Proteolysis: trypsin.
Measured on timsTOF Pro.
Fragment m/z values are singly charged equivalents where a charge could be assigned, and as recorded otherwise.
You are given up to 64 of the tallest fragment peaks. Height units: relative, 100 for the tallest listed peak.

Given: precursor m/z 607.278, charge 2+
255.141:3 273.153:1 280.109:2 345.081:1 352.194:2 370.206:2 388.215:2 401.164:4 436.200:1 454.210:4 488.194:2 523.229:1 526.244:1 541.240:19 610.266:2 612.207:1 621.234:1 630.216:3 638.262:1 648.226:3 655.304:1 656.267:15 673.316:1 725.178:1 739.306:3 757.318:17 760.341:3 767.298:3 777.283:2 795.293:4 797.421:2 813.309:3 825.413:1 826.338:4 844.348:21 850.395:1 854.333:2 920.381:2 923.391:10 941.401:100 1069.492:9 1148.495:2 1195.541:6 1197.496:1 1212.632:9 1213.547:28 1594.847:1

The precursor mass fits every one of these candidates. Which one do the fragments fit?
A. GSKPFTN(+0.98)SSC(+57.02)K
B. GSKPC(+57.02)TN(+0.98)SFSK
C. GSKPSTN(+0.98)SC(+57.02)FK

The peptide is GSKPSTN(+0.98)SC(+57.02)FK (C). Matching b and y ions: 6 for A, 5 for B and 12 for C.

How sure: confident
Fragment matches:
mz,ion
255.141,b_3-H2O
273.153,b_3
352.194,b_4-H2O
370.206,b_4
401.164,int(PSTN(+0.98))
436.200,y_3-H2O
454.210,y_3
488.194,int(PSTN(+0.98)S)
523.229,y_4-H2O
526.244,y_9-H2O++
541.240,y_4
638.262,y_5-H2O
648.226,int(PSTN(+0.98)SC(+57.02))
655.304,b_7-H2O
656.267,y_5
673.316,b_7
739.306,y_6-H2O
757.318,y_6
760.341,b_8
826.338,y_7-H2O
844.348,y_7
920.381,b_9
923.391,y_8-H2O
941.401,y_8
1069.492,y_9
1213.547,p